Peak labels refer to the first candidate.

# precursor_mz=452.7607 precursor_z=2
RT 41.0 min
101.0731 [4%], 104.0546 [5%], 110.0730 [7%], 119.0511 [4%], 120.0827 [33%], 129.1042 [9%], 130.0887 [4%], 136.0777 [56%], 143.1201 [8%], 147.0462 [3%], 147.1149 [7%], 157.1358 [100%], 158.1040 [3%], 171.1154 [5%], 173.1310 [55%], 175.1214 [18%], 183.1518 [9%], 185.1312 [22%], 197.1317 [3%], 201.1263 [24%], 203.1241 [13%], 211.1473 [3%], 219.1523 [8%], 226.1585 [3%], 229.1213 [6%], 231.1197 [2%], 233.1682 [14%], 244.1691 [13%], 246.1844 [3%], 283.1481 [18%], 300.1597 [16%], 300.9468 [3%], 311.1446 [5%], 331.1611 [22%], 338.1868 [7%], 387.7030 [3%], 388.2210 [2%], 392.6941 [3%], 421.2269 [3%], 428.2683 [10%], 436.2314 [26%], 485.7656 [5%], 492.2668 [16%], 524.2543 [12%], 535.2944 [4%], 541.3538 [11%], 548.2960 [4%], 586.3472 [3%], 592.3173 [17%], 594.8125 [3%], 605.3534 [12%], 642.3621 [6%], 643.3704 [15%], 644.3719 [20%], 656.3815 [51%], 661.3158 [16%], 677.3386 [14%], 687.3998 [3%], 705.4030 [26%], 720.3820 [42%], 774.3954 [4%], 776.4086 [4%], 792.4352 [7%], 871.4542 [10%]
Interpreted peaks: 175.1214 = y1, 421.2269 = y3, 492.2668 = y4, 605.3534 = y5, 720.3820 = y6, 185.1312 = b2, 300.1597 = b3, 428.2683 = y4-CH4SO, 541.3538 = y5-CH4SO, 656.3815 = y6-CH4SO, 157.1358 = a2, 104.0546 = immonium M
Top candidate: AIDLAM(ox)VR [probable, 90%]
Molecular formula: C38H69N11O12S; Calculated monoisotopic mass: 903.4848 Da; Matched intensity: 35%; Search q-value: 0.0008; From protein: Uncharacterized protein (BTBSAS_110049, A0A1D2KJ00); Measured neutral mass: 903.507 Da

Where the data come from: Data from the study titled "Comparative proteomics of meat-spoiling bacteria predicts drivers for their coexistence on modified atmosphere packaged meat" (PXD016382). Sample details: material: bacterial cells; medium: meat simulation medium; time: exponential growth phase. Protein digestion was performed with trypsin. Instrument: Q Exactive HF-X, HCD.